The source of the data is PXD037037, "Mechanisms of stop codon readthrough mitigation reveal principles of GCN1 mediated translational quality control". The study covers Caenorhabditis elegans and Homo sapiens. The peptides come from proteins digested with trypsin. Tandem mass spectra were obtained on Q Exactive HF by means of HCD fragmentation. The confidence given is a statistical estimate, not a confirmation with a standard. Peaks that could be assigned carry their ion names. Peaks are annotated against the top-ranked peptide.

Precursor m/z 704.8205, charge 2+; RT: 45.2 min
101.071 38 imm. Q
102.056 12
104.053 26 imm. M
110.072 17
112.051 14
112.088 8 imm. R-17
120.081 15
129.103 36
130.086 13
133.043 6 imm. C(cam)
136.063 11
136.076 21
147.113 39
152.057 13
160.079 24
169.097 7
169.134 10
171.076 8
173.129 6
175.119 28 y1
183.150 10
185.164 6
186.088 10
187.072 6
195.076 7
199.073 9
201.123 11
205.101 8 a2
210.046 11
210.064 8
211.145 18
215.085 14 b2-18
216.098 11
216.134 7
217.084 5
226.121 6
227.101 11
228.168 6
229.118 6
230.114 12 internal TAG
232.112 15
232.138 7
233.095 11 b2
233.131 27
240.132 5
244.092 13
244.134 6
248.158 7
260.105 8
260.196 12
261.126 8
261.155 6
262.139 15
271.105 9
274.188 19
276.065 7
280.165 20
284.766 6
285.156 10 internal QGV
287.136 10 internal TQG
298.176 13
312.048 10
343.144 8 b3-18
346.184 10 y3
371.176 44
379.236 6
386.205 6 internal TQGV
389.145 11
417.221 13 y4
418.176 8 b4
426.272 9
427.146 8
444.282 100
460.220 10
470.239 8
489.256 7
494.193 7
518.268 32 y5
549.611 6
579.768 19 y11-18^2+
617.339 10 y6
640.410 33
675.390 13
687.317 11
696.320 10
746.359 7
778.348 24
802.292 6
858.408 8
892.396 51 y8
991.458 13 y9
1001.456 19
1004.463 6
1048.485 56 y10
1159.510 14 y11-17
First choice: MTQGVN(+0.98)C(+57.02)VTAGNR (90%)
Molecular formula: C54H93N19O21S2
Theoretical neutral mass: 1407.6235 Da
Error: +2.1 ppm
Bonds covered: 9 of 12
Organism: Caenorhabditis elegans
Precursor neutral mass: 1407.626 Da